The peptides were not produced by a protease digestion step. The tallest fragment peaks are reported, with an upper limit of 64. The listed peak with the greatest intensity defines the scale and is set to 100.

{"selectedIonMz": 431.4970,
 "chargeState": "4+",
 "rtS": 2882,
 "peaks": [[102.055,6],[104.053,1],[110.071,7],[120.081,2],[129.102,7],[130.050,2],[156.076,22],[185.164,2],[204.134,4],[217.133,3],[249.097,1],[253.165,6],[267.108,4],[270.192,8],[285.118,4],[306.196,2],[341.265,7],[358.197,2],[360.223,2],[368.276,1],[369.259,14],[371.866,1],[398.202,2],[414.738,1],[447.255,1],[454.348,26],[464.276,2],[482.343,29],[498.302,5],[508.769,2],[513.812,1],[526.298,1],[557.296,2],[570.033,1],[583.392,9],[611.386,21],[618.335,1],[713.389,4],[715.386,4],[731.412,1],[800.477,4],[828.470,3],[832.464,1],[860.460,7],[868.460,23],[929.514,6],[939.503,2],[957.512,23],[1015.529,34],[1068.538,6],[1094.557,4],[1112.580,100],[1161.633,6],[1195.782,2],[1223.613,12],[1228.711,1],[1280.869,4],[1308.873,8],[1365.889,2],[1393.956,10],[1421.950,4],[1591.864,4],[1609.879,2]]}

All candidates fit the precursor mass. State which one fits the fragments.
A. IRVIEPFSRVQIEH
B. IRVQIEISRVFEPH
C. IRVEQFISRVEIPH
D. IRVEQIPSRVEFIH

Chosen: A (IRVIEPFSRVQIEH). How many b and y ions does each candidate match? 12 for A, 6 for B, 6 for C and 5 for D.

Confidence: almost certain
Peak annotations:
| m/z | ion |
|---|---|
| 156.076 | y1 |
| 285.118 | y2 |
| 398.202 | y3 |
| 868.460 | y7 |
| 1015.529 | y8 |
| 1112.580 | y9 |
| 1609.879 | y13 |
| 270.192 | b2 |
| 369.259 | b3 |
| 482.343 | b4 |
| 611.386 | b5 |
| 306.196 | b5(2+) |
| 267.108 | y2-H2O |
| 1223.613 | y10-H2O |
| 1591.864 | y13-H2O |
| 253.165 | b2-NH3 |
| 341.265 | a3 |
| 454.348 | a4 |
| 583.392 | a5 |
| 498.302 | RVIE internal |
| 715.386 | PFSRVQ internal |
| 102.055 | imm(E) |
| 110.071 | imm(H) |
| 120.081 | imm(F) |